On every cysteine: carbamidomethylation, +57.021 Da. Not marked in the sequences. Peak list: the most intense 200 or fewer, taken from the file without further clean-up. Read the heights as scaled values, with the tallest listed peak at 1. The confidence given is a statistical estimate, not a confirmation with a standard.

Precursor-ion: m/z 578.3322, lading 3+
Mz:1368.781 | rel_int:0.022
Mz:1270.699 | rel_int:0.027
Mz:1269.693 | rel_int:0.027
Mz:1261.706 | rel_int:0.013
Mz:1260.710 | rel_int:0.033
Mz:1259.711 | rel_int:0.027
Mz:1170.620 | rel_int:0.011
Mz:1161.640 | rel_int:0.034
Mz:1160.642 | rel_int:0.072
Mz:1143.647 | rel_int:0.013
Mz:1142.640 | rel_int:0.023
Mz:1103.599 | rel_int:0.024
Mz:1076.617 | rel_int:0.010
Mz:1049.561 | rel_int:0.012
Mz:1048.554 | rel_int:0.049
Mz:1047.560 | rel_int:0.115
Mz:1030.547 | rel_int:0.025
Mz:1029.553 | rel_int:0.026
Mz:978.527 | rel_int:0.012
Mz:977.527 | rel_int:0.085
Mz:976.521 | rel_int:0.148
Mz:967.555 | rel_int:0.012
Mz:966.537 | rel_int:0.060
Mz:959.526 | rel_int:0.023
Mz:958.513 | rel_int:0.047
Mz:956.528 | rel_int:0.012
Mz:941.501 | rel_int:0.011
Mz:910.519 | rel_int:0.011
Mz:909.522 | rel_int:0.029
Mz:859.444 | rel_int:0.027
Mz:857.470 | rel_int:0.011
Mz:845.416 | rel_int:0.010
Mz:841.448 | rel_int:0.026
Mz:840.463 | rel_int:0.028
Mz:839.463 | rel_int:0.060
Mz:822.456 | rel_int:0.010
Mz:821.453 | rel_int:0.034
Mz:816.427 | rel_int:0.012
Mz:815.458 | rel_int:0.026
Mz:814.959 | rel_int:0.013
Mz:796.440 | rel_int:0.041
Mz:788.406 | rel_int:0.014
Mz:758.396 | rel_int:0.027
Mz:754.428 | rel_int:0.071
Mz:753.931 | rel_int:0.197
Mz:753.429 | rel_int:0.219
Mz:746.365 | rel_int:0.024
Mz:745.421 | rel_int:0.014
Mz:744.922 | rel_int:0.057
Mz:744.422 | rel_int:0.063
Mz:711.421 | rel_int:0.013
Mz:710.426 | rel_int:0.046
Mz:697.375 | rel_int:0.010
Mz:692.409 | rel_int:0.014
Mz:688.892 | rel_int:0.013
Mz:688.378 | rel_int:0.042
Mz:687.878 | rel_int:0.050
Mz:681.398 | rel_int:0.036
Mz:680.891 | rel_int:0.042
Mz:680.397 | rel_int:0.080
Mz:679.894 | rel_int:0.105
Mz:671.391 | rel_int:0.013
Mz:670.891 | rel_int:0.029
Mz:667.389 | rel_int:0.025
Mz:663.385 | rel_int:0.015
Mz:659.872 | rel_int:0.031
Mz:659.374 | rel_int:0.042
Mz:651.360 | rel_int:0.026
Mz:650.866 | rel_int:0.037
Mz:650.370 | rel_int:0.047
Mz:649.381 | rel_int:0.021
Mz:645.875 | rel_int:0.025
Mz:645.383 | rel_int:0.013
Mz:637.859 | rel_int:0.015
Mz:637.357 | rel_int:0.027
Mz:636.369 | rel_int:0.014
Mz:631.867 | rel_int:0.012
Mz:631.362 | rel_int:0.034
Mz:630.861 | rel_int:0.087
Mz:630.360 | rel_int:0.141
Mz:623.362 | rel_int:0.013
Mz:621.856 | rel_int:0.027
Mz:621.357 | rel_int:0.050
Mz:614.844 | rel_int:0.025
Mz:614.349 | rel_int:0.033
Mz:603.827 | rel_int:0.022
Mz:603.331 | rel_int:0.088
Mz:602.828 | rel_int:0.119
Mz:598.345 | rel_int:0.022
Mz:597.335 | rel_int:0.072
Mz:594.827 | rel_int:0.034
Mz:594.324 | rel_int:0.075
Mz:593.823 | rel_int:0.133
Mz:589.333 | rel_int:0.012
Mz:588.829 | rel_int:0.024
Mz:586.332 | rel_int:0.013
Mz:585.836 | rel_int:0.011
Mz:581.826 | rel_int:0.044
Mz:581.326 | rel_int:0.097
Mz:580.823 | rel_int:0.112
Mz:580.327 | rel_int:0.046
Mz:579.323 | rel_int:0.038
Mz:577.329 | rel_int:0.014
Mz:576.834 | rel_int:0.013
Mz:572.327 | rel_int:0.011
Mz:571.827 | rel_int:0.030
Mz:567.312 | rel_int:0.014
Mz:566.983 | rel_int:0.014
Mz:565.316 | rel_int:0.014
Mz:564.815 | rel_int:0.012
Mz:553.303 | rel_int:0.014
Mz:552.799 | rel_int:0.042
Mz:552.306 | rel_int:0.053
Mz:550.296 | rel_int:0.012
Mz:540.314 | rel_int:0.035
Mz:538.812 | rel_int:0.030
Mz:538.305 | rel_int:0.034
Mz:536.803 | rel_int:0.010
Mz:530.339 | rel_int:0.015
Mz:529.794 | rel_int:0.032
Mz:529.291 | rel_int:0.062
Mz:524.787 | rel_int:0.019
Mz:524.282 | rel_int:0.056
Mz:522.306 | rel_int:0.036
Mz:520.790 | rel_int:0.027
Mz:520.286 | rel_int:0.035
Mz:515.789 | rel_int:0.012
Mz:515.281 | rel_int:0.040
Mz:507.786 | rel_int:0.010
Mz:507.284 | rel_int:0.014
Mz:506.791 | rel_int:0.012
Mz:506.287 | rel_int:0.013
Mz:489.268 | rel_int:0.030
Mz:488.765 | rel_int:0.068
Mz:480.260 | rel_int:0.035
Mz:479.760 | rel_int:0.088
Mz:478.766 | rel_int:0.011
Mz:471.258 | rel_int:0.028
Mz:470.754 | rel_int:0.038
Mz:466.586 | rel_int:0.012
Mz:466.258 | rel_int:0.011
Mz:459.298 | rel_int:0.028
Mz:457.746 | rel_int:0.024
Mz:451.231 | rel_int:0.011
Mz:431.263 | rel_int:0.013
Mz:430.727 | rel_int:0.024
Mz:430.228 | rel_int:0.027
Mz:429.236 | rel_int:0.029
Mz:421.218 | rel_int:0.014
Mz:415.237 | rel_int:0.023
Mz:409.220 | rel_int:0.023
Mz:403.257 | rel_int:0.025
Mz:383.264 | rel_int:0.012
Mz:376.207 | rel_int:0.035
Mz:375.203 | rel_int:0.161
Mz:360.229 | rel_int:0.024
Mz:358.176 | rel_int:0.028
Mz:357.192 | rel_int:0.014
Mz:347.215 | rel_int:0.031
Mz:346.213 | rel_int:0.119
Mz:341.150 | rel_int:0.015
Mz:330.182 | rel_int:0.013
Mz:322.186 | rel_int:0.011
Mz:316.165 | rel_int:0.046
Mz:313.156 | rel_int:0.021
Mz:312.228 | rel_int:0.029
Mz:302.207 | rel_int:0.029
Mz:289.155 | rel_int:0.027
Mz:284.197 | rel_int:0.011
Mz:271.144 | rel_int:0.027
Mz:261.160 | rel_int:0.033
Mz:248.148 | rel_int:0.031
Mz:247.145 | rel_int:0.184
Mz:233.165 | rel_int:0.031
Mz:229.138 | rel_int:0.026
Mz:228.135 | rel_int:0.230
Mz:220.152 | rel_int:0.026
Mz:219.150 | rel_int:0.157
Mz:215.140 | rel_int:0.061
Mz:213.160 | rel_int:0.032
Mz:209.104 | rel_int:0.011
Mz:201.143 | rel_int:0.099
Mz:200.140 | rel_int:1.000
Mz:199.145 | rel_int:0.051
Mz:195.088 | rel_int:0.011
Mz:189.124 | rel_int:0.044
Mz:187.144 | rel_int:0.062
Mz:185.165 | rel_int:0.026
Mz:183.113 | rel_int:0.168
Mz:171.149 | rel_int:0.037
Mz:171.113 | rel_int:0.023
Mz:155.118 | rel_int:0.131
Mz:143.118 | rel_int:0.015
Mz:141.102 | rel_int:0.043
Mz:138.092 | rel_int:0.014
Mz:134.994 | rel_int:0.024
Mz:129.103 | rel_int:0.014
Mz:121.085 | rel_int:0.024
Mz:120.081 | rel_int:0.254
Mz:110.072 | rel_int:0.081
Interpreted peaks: y2 = 189.124, y3 = 302.207, y4 = 403.257, y5 = 540.314, y6 = 597.335, y7 = 710.426, y8 = 839.463, y9 = 976.521, y9²⁺ = 488.765, y10 = 1047.560, y10²⁺ = 524.282, y11 = 1160.642, y11²⁺ = 580.823, y12 = 1259.711, y12²⁺ = 630.360, y13²⁺ = 679.894, y14²⁺ = 753.429, b2 = 228.135, b3 = 375.203, y2-H2O = 171.113, y3-H2O = 284.197, y5-H2O = 522.306, y7-H2O = 692.409, y8-H2O = 821.453, y9-H2O = 958.513, y9-H2O²⁺ = 479.760, y10-H2O = 1029.553, y10-H2O²⁺ = 515.281, y11-H2O = 1142.640, y12-H2O²⁺ = 621.357, y13-H2O²⁺ = 670.891, y14-H2O²⁺ = 744.422, b3-H2O = 357.192, b3-NH3 = 358.176, b11-NH3²⁺ = 588.829, a2 = 200.140, int(VV-CO) = 171.149, int(VL-CO) = 185.165, int(TL-CO) = 187.144, int(GH) = 195.088, int(VV) = 199.145, int(AH) = 209.104, int(VL) = 213.160, int(TL) = 215.140, int(FV-CO) = 219.150, int(LF-CO) = 233.165, int(FV) = 247.145, int(LF) = 261.160, int(VVL) = 312.228, int(LAH) = 322.186, int(FVV) = 346.213, int(LFV) = 360.229, int(VVLA) = 383.264, int(IGHT) = 409.220, int(LAHE) = 451.231, int(LFVV) = 459.298, H immonium = 110.072, F immonium = 120.081, F immonium isotope = 121.085, a2 isotope = 201.143, int(FV-CO) isotope = 220.152, b2 isotope = 229.138, int(FV) isotope = 248.148, int(FVV) isotope = 347.215, b3 isotope = 376.207, y9-H2O²⁺ isotope = 480.260, y9²⁺ isotope = 489.268, y10²⁺ isotope = 524.787, y11²⁺ isotope = 581.326, y11²⁺ 2nd isotope = 581.826, b11-NH3²⁺ isotope = 589.333, y12-H2O²⁺ isotope = 621.856, y12²⁺ isotope = 630.861, y12²⁺ 2nd isotope = 631.362, y12²⁺ 3rd isotope = 631.867, y13-H2O²⁺ isotope = 671.391, y13²⁺ isotope = 680.397, y14-H2O²⁺ isotope = 744.922, y14-H2O²⁺ 2nd isotope = 745.421, y14²⁺ isotope = 753.931, y14²⁺ 2nd isotope = 754.428, y8-H2O isotope = 822.456, y8 isotope = 840.463, y9 isotope = 977.527, y9 2nd isotope = 978.527, y11-H2O isotope = 1143.647, y11 isotope = 1161.640, y12 isotope = 1260.710, y12 2nd isotope = 1261.706
Top candidate: NLFVVLAHEIGHTLGL
Confidence in the match: 0.99
Modified residues: none
Chemical formula: C81H129N21O21
Calculated mass: 1731.9672 Da
Explained intensity: 65%
Bond coverage: 13 of 15

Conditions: In terms of species, the sample is from Homo sapiens. Fragmentation technique: HCD.